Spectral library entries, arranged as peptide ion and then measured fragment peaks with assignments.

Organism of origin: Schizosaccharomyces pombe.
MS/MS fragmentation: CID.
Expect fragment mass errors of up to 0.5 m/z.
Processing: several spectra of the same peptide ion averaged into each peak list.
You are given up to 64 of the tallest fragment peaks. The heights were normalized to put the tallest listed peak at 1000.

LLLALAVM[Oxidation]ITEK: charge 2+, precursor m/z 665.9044
227.2  91 "b2+"
258.2  122
276.2  169 "y2+"
298.0  75
340.2  73 "b3+"
377.2  308 "y3+"
383.2  97 "a4+"
411.3  228 "b4+"
460.3  68
479.4  77
482.2  140
490.3  248 "y4+"
496.3  129 "y9++ or a5+"
524.4  325 "b5+"
550.3  88
552.8  141 "y10++"
567.5  98
574.4  73
581.3  112
591.8  103
595.3  511 "b6+"
596.4  62 "b6+ iso1"
609.7  92
619.4  122
629.8  139
630.5  156
631.5  108
637.4  586 "y5+"
638.5  99 "y5+ iso1"
638.8  170
647.2  303
694.5  299 "b7+"
718.3  75 "y6-H2O+"
736.4  983 "y6+"
737.4  171 "y6+ iso1"
755.6  73
780.9  64
789.4  89 "y7-H2O+"
795.7  100
807.4  1000 "y7+"
808.5  191 "y7+ iso1"
811.3  111
841.5  295 "b8+"
842.6  101 "b8+ iso1"
874.5  149
877.8  88
889.9  75
920.5  604 "y8+"
921.6  153 "y8+ iso1"
924.4  94
942.4  75
954.4  442
955.4  177
991.5  330 "y9+"
992.4  82 "y9+ iso1"
1037.7  105 "b10-H2O+"
1055.5  637 "b10+"
1056.4  221 "b10+ iso1"
1103.7  173
1104.5  373 "y10+"
1105.7  83 "y10+ iso1"
1166.6  147 "b11-H2O+"
1184.5  284
1185.4  138
Chance of being right: 0.99

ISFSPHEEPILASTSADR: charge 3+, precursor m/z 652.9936
361.2  50 "y3+"
401.8  30
448.2  107 "y4+"
523.9  29
549.3  90 "y5+"
555.4  59
560.3  52
564.4  25
569.4  92 "b10++"
580.4  27
581.5  29
589.2  37
595.6  39
600.2  78
605.0  29
612.0  43
617.2  79
618.2  56
621.6  31
622.5  37
626.0  166 "b11++"
626.6  189
627.7  29
630.2  42
631.3  44
632.4  54
633.5  33
634.4  38
635.2  128
636.2  217 "y6+"
637.4  43
638.2  28
641.2  1000 "a6+"
642.9  81
643.6  115
644.4  50
661.3  58 "b12++"
671.4  31
672.3  55
673.4  25
689.3  34 "y7-H2O+"
695.9  52
704.9  62
707.3  128 "y7+"
708.4  27 "y7+ iso1"
724.3  25
729.3  59
737.4  46
746.3  76
746.9  35
755.3  45
755.9  24
762.0  25 "y14++"
781.1  50
789.9  55
798.9  70 "b15++"
802.5  31
820.4  73 "y8+"
834.4  25 "b16++"
870.1  36
878.9  74 "y16++"
879.6  38
1137.5  90 "b10+"
1138.6  28 "b10+ iso1"
Chance of being right: 0.99